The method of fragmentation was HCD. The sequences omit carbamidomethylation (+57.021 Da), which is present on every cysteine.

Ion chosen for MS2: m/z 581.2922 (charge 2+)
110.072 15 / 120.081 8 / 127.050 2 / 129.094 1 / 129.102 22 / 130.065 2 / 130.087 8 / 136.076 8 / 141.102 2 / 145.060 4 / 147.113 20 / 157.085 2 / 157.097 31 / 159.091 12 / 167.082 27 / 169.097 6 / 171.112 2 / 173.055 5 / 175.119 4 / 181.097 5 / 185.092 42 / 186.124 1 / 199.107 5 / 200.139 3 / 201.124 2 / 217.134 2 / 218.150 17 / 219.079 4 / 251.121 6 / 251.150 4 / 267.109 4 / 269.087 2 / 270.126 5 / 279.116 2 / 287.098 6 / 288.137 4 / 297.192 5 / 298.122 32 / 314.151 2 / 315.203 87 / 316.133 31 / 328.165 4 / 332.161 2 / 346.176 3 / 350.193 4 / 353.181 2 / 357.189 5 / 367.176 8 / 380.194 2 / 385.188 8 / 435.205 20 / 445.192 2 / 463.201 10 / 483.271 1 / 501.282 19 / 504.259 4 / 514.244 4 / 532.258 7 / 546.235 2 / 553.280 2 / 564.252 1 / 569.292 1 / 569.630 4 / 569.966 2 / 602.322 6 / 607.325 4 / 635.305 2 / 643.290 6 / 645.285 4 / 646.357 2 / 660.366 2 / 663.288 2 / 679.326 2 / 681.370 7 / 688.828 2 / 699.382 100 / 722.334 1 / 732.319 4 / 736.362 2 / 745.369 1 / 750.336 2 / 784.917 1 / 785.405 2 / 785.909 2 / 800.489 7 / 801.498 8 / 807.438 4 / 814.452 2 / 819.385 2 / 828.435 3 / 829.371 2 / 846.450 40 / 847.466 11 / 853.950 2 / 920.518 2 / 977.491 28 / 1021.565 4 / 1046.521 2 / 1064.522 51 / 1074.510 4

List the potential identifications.
PSMFPTWPAK (99%)

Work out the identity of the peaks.
y1	147.113
y2	218.150
y3	315.203
y4	501.282
y6	699.382
y6++	350.193
y7	846.450
y8	977.491
y9	1064.522
b2	185.092
b3	316.133
b4	463.201
y1-H2O	129.102
y1-NH3	130.087
y2-H2O	200.139
y2-NH3	201.124
y3-H2O	297.192
y4-H2O	483.271
y6-H2O	681.370
y7-H2O	828.435
y9-H2O	1046.521
b2-H2O	167.082
b3-H2O	298.122
b4-H2O	445.192
b6-H2O	643.290
b7-H2O	829.371
a2	157.097
a3	288.137
a4	435.205
PA-CO internal	141.102
PA internal	169.097
PT-CO internal	171.112
PT-H2O internal	181.097
PT internal	199.107
SM internal	219.079
MF-CO internal	251.121
MF internal	279.116
FPT-H2O internal	328.165
FPT internal	346.176
PTW-H2O internal	367.176
PTW internal	385.188
FPTW internal	532.258
PTWPA internal	553.280
Imm-F	120.081
Imm-W	159.091

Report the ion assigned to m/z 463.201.
Identity of m/z 463.201: b4 - the first 4 residues (PSMF), charge 1+.

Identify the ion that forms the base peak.
The annotation at m/z 699.382 is y6, which stands for the last 6 residues (PTWPAK), charge 1+.

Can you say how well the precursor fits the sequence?
m/z calculated: 581.2917. Resulting error: +0.9 ppm.